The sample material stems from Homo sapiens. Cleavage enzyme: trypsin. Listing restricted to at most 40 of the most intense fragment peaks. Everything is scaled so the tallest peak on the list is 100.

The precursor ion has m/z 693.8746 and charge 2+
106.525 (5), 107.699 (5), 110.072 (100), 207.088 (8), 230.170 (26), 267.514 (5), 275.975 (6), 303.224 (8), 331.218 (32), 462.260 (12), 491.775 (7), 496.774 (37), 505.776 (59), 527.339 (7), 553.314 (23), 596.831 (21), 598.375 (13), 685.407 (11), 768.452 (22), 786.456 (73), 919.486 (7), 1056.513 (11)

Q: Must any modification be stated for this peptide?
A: Yes. On the peptide: a TMT 6/10/11-plex tag on the N-terminus.

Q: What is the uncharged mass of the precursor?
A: M = (m/z − 1.00728) × 2 = 1385.735 Da.

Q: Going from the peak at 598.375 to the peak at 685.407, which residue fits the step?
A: The gap comes to 87.032. The residue that fits is serine (S), residue mass 87.032.

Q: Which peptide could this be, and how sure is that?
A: (+229.16)-TPVASTHSISSA, 99%

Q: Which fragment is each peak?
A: b1 at 331.22, b3 at 527.34, b4 at 598.38, b5 at 685.41, b6 at 786.46, b7²⁺ at 462.26, b8²⁺ at 505.78, b8-H2O²⁺ at 496.77, b9-H2O²⁺ at 553.31, b10-H2O²⁺ at 596.83, a1 at 303.22, immonium H at 110.07, whole tag at 230.17

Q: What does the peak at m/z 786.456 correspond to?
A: The peak at m/z 786.456 comes from b6, that is, the first 6 residues (TPVAST), charge 1+.

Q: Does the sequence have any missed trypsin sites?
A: Zero missed sites.